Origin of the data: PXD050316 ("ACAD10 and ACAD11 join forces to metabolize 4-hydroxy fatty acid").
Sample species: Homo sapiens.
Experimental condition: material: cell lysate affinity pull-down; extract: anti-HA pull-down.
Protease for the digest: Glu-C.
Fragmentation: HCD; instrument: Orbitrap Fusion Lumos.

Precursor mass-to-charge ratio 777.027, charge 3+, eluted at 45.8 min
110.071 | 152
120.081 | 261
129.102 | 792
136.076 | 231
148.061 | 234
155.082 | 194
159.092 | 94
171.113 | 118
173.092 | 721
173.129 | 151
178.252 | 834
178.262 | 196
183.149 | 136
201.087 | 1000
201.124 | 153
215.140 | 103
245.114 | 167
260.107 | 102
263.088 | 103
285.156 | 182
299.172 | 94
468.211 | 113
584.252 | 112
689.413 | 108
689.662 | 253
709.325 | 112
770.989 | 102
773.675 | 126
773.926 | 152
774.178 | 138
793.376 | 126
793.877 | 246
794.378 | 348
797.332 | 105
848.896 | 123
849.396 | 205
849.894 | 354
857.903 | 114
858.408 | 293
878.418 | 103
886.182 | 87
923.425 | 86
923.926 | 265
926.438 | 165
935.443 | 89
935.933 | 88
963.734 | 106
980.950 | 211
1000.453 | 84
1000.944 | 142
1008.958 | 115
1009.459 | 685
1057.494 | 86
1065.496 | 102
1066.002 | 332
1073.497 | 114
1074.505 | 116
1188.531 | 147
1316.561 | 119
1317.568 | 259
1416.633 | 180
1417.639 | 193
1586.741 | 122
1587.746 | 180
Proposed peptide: AELGNMQGLVEDFKNKYEDE
Assignment confidence: fairly confident, 90%
PTMs: none
Formula: C100H153N25O37S
Bonds covered: 6 of 19
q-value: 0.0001
Taxon: Homo sapiens
Observed mass: 2328.059 Da
Matched peaks: 201.087 -> b2+; 173.092 -> a2+; 849.894 -> y14-NH3++ 13C2; 120.081 -> Imm-F; 148.061 -> y1+; 136.076 -> Imm-Y; 849.396 -> y14-NH3++ 13C; 285.156 -> internal LGN; 793.376 -> y13++; 848.896 -> y14-NH3++; 1316.561 -> y10+; 468.211 -> b5-NH3+; 797.332 -> y6+; 263.088 -> y2+; 299.172 -> internal QGL